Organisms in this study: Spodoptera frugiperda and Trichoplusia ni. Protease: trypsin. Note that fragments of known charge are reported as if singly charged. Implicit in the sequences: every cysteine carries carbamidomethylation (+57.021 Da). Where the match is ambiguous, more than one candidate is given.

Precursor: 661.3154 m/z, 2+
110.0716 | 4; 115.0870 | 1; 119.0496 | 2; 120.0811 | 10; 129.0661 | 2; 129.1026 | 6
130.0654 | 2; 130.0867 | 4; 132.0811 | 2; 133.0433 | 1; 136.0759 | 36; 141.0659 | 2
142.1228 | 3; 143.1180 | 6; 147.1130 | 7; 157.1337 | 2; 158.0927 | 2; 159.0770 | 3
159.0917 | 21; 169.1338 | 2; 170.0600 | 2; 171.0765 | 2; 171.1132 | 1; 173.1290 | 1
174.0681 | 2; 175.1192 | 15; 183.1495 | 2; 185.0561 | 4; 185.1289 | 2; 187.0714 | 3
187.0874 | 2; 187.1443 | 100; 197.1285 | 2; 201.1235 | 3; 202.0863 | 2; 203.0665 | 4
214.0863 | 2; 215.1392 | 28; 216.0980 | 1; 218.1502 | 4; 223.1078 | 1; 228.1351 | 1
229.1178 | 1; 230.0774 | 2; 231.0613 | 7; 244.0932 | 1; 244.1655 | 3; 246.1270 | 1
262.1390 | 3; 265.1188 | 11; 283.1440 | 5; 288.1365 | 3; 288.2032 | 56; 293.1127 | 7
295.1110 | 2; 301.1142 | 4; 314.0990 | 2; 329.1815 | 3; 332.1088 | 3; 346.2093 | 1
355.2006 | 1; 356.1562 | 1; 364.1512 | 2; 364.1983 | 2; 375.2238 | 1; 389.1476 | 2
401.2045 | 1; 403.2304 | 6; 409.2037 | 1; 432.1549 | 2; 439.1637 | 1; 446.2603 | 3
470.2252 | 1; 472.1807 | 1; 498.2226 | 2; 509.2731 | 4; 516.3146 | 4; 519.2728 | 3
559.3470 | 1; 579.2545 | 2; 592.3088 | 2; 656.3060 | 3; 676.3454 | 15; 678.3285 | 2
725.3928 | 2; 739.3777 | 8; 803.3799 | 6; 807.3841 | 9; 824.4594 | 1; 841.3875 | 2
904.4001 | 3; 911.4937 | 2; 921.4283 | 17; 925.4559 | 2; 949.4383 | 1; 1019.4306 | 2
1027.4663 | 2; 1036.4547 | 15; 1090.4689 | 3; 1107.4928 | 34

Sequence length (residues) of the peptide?
It contains 11 residues.

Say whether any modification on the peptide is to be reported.
Modifications to report: none.

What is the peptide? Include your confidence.
TLADNMCIDLR
Match confidence: 0.99
Close rivals: none in contention

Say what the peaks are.
y1 +R = 175.1192; y2 +L = 288.2032; y3 +D = 403.2304; y4 +I = 516.3146; y5 +C = 676.3454; y6 +M = 807.3841; y7 +N = 921.4283; y8 +D = 1036.4547; y9 +A = 1107.4928; b2 +TL = 215.1392; b4 +AD = 401.2045; y1-NH3 = 158.0927; y7-NH3 = 904.4001; y8-NH3 = 1019.4306; y9-NH3 = 1090.4689; b2-H2O = 197.1285; b5-NH3 = 498.2226; a2 = 187.1443; internal-LA-CO = 157.1337; internal-AD-CO = 159.0770; internal-LA = 185.1289; internal-AD = 187.0714; internal-ID-CO = 201.1235; internal-ID = 229.1178; internal-DN = 230.0774; internal-ADN = 301.1142; internal-CID = 389.1476; internal-ADNM = 432.1549; immonium C(cam) = 133.0433

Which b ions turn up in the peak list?
b2 and b4.